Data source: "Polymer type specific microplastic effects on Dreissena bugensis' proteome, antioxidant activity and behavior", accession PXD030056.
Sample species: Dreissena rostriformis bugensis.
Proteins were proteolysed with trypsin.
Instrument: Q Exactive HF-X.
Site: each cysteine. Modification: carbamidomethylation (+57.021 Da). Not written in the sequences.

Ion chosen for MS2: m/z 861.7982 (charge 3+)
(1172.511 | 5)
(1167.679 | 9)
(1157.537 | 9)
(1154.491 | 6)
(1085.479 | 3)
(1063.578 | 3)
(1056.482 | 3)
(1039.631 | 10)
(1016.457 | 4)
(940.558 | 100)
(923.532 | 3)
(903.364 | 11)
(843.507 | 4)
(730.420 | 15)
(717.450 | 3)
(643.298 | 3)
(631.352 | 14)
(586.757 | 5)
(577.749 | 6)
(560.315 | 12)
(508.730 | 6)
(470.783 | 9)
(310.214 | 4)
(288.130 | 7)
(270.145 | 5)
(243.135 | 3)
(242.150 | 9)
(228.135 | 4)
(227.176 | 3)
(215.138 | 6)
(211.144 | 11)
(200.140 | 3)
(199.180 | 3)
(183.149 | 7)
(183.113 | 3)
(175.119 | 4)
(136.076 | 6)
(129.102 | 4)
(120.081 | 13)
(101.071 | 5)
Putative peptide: none found
Observed mass: 2582.373 Da